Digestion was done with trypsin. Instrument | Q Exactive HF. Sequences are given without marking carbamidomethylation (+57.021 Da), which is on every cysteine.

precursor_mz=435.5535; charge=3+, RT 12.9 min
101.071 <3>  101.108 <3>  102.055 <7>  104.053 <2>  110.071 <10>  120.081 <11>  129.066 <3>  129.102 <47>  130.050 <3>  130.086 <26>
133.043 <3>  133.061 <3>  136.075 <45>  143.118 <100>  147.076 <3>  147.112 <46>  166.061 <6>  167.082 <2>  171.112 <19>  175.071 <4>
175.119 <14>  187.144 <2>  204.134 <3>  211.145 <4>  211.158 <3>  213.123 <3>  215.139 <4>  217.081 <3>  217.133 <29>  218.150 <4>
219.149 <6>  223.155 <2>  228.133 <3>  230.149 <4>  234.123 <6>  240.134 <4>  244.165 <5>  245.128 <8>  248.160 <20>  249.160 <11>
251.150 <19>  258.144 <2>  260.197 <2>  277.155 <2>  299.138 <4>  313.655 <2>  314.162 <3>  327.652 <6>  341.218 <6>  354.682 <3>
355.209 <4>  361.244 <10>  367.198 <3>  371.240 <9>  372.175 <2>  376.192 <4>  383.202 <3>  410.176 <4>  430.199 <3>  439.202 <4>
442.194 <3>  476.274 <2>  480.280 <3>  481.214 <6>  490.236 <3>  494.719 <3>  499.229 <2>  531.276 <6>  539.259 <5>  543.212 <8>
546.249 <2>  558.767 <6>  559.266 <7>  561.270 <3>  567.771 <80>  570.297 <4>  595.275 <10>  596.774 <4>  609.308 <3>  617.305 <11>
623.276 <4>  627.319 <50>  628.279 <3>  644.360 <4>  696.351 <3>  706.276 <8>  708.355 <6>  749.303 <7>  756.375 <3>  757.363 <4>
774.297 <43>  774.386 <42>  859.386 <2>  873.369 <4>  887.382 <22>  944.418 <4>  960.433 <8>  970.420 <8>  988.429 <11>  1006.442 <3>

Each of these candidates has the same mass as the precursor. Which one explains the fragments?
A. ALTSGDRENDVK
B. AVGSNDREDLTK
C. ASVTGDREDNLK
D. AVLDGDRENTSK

B = AVGSNDREDLTK.

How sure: high
Assigned peaks:
101.108,K immonium
102.055,E immonium
129.102,y1-H2O
130.086,y1-NH3
143.118,a2
147.112,y1
171.112,b2
228.133,b3
230.149,y2-H2O
248.160,y2
361.244,y3
476.274,y4
539.259,y9++
558.767,y10-H2O++
559.266,y10-H2O++ M+1
567.771,y10++
617.305,y11++